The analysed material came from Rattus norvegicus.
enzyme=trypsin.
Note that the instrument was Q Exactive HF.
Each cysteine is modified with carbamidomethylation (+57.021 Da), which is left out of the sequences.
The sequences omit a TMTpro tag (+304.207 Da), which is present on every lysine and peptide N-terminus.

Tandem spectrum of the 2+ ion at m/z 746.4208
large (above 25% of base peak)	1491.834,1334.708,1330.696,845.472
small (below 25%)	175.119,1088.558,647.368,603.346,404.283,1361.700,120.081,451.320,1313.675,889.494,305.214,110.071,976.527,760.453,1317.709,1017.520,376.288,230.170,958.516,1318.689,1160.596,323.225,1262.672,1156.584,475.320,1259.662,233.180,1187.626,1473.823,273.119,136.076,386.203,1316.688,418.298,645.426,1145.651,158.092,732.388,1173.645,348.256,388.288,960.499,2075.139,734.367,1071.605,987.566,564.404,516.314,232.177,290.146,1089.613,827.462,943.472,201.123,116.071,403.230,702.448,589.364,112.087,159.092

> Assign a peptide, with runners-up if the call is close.
VAGDIESLLDR
Estimated probability: 99%
Next best: none close

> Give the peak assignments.
y1 175.12, y2 290.15, y3 403.23, y4 516.31, y5 603.35, y6 732.39, y7 845.47, y8 960.50, y9 1017.52, y10 1088.56, b1 404.28, b2 475.32, b4 647.37, b5 760.45, b6 889.49, b7 976.53, b8 1089.61, y1-NH3 158.09, y2-NH3 273.12, y3-NH3 386.20, y7-H2O 827.46, y8-NH3 943.47, b7-H2O 958.52, b8-H2O 1071.61, a1 376.29, prec 1491.83, Imm-R-NH3 112.09, whole tag 305.21

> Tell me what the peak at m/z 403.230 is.
m/z: 403.230 | Ion: y3 | Description: the last 3 residues (LDR), charge 1+

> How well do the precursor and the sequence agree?
A theoretical m/z of 746.4205 puts the error at +0.4 ppm.